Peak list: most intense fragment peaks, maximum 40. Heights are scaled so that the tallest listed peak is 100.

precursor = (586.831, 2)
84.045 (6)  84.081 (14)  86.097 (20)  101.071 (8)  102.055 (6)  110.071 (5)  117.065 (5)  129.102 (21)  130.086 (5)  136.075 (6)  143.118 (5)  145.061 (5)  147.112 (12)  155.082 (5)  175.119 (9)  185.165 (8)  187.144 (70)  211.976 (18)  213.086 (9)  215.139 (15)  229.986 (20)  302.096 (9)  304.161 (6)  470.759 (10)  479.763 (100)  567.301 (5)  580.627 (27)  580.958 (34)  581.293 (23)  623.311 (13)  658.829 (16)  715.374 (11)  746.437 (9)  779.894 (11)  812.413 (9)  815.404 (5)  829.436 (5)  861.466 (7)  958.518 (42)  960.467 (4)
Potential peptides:
1. TLPDTEKQIK [probable, 85%]
2. anything else [outside chance, 15%]
PTMs: none
Chemical formula: C51H89N13O18
Monoisotopic mass: 1171.6449 Da
Matched intensity: 58%
Bond coverage: 4 of 9
Protein: Albumin (ALB, P02769)
Taxon: Bos taurus
Neutral mass: 1171.647 Da
Assigned peaks: 479.763 y8^2; 187.144 a2; 958.518 y8; 129.102 y1-18; 86.097 imm L/I; 215.139 b2; 84.081 imm K-17; 147.112 y1; 470.759 y8-18^2; 746.437 y6; 213.086 internal-PD; 101.071 imm Q; 861.466 y7; 84.045 imm E-18; 102.055 imm E; 130.086 y1-17

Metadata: Species listed for the study: Homo sapiens and Mus musculus. Proteins were cut into peptides with trypsin. The spectra were recorded on Q Exactive.